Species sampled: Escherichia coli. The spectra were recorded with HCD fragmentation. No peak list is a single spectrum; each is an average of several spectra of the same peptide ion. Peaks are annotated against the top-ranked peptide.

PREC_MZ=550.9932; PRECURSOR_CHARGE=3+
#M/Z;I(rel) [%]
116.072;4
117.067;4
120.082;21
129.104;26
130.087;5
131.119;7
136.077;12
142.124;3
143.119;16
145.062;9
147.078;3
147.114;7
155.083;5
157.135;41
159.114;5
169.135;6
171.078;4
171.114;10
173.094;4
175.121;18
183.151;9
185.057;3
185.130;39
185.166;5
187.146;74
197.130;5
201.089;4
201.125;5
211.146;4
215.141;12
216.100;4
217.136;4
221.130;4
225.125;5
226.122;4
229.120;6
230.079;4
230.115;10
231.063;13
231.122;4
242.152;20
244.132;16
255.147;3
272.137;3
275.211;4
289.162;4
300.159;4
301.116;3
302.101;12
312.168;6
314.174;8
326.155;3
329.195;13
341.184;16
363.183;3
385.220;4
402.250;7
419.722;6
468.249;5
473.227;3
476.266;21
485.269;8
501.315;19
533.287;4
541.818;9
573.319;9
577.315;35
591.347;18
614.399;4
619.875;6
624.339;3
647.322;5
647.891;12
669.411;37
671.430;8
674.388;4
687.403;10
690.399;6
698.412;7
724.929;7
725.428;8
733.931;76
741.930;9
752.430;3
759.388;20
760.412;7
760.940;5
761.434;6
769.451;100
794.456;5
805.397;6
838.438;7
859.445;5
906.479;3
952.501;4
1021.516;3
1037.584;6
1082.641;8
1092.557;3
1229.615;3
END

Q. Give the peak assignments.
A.
y1 +R 175.121
y2 +N 289.162
y3 +L 402.250
y4 +V 501.315
y5 +I 614.399
y6 +G 671.430
y10 1082.641
y10++ 541.818
y11++ +R 619.875
y12++ +V 669.411
y13++ +E 733.931
y14++ +A 769.451
b2 +IA 185.130
b3 +E 314.174
b7 794.456
b10 +VSG 1037.584
y2-NH3 272.137
y3-NH3 385.220
y13-H2O++ 724.929
y14-NH3++ 760.940
a2 157.135
int VSG-H2O 226.122
int VSG 244.132
int AEV 300.159
y13-H2O++ M+1 725.428
y14-NH3++ M+1 761.434

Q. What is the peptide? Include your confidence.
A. IAEVRPQVSGIVLNR
How sure: 99%
Alternatives: none in contention